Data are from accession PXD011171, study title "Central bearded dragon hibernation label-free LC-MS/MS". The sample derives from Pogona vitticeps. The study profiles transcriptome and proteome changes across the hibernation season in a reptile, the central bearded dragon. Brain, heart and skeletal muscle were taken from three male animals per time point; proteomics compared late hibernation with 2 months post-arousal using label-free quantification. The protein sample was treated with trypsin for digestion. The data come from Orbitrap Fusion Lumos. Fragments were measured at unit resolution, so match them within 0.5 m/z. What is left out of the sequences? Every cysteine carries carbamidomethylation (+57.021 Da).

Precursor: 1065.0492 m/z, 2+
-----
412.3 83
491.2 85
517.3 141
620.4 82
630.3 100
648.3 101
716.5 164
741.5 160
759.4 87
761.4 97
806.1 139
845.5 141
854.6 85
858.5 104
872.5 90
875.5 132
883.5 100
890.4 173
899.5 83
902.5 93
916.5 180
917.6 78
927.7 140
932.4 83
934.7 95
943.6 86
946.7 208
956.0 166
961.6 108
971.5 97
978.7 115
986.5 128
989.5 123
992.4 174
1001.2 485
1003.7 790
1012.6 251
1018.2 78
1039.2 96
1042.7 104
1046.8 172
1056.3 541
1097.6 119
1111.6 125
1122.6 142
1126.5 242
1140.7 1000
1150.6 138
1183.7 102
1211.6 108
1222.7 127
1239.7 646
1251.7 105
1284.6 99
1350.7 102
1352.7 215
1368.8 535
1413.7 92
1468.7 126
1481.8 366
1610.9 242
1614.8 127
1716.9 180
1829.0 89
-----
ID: MSGGWELEVHGTEAKLTRK
Reliability: 0.99
Modified residues: none
Chemical formula: C92H149N27O29S
Theoretical neutral mass: 2128.0735 Da
Precursor mass error: +4.8 ppm
Bonds covered: 12 of 18
Ion assignments:
517.3  y4
716.5  y6
845.5  y7
946.7  y8
1003.7  y9
1140.7  y10
1239.7  y11
620.4  y11++
1368.8  y12
1481.8  y13
741.5  y13++
1610.9  y14
806.1  y14++
927.7  y16++
956.0  y17++
648.3  b6
761.4  b7
890.4  b8
989.5  b9
1126.5  b10
1183.7  b11
1284.6  b12
1413.7  b13
1122.6  y10-H2O
1222.7  y11-NH3
971.5  b9-H2O
491.2  a5
1056.3  precursor-H2O++